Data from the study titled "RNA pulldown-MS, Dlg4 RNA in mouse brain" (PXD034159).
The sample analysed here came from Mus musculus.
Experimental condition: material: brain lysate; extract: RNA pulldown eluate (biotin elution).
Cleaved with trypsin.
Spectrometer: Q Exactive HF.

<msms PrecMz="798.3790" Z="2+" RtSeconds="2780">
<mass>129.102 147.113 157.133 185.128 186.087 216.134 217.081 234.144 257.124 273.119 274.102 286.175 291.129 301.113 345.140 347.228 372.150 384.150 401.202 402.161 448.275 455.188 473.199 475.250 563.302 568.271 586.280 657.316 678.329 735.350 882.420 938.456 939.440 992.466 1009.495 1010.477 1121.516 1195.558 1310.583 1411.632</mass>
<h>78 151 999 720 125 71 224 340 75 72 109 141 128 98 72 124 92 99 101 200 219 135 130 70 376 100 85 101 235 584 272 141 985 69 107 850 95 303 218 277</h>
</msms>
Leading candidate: AITDGQAGFGN(deam)DTLSK, 0.99
Modifications: deamidation on N11; Matched intensity: 90%; Bonds covered: 13 of 15; Neutral mass: 1594.743 Da; Order not shown by the fragments: A1-I2, G5-Q6
Ions assigned:
* 129.102 = y1-H2O
* 147.113 = y1
* 157.133 = a2
* 185.128 = b2
* 186.087 = internal-GQ
* 216.134 = y2-H2O
* 217.081 = internal-TD
* 234.144 = y2
* 257.124 = internal-GQA
* 274.102 = internal-TDG
* 286.175 = b3
* 301.113 = internal-DGQ
* 347.228 = y3
* 372.150 = internal-DGQA
* 401.202 = b4
* 402.161 = internal-TDGQ
* 448.275 = y4
* 563.302 = y5
* 568.271 = b6-H2O
* 586.280 = b6
* 657.316 = b7
* 678.329 = y6
* 735.350 = y7
* 882.420 = y8
* 939.440 = y9
* 992.466 = y10-H2O
* 1010.477 = y10
* 1121.516 = y11-NH3
* 1195.558 = y12
* 1310.583 = y13
* 1411.632 = y14